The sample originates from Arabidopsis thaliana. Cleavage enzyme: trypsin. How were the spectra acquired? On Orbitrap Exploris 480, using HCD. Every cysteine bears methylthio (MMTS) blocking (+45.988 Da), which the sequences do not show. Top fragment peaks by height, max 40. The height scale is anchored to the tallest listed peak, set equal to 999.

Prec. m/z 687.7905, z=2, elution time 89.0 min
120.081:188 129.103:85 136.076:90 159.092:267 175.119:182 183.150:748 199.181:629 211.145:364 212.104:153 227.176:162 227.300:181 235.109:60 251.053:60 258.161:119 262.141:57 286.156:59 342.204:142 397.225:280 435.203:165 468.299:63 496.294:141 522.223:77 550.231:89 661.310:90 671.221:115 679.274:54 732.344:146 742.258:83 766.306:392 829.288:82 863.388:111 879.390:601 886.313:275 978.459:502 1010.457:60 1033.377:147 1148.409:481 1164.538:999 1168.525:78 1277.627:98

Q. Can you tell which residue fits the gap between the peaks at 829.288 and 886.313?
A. Gap: 57.025 | Match: glycine (G) | Residue mass: 57.021

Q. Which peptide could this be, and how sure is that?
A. IIDFGSACMEDK (0.99)

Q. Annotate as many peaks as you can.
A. {"120.081": "F immonium", "129.103": "y1-H2O", "199.181": "a2", "227.176": "b2", "262.141": "y2", "342.204": "b3", "522.223": "y4", "671.221": "y5", "679.274": "precursor-NH3 2+", "742.258": "y6", "829.288": "y7", "886.313": "y8", "1033.377": "y9", "1148.409": "y10"}

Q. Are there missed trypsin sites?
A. No site was missed.

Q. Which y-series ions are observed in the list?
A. y2, y4, y5, y6, y7, y8, y9 and y10.

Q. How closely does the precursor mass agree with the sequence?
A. The m/z should be 687.7905 in theory, so the error is -0.1 ppm.

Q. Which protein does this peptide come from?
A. Dual specificity protein kinase YAK1 homolog (YAK1, Q8RWH3), residues 268 to 279; it is shared, with other genes numbering 2.